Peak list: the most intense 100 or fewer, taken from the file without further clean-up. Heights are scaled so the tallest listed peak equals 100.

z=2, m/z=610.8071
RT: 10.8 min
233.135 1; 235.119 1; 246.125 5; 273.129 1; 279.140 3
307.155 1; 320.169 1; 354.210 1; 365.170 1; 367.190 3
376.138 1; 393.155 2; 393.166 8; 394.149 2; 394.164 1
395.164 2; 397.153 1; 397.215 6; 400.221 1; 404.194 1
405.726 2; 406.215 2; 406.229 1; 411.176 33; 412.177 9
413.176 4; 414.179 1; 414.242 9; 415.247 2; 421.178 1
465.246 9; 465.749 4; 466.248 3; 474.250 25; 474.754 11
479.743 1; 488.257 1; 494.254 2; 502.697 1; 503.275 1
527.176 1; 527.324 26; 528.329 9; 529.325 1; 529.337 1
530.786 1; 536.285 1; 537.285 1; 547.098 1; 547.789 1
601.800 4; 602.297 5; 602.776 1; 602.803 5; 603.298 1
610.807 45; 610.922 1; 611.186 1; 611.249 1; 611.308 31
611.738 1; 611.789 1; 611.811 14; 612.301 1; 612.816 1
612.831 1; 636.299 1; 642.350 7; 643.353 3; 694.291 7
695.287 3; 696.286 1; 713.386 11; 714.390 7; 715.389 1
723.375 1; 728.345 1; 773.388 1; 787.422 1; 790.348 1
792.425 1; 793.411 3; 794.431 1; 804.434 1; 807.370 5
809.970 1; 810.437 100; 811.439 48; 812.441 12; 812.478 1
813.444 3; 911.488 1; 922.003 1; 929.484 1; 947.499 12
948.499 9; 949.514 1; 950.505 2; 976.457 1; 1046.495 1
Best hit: C(+57.02)IHPADIPAAR (confidence 99%)
Formula: C52H85N17O15S
Bonds covered: 8 of 10
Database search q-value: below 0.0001
Order not fixed by the main ion series: P8-A10
Peak annotations: a2 246.125, b3-18 393.166, y4-17 397.215, b7^2+ 404.194, y8^2+ 405.726, y8^2+ isotope 406.229, b3 411.176, b3 isotope 412.177, b3 2nd isotope 413.176, b3 3rd isotope 414.179, y4 414.242, y4 isotope 415.247, internal HPAD 421.178, y9-18^2+ 465.246, y9-18^2+ isotope 465.749, y9-18^2+ 2nd isotope 466.248, y9^2+ 474.250, y9^2+ isotope 474.754, internal PADIP 494.254, y5 527.324, y5 isotope 528.329, y5 2nd isotope 529.337, y10^2+ 530.786, prec-18^2+ 601.800, prec-17^2+ 602.297, prec-17^2+ isotope 602.803, prec^2+ 610.807, y6 642.350, y6 isotope 643.353, b6 694.291, y7 713.386, y7 isotope 714.390, y7 2nd isotope 715.389, y8-18 792.425, y8-17 793.411, b7 807.370, y8 810.437, y8 isotope 811.439, y8 2nd isotope 812.441, y8 3rd isotope 813.444, y9-18 929.484, y9 947.499, y9 isotope 948.499, b10 1046.495

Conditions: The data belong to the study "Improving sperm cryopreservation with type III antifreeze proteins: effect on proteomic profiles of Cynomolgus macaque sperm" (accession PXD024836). Experimental condition: organism: Macaca fascicularis; material: sperm. enzyme=trypsin. Spectra from timsTOF Pro.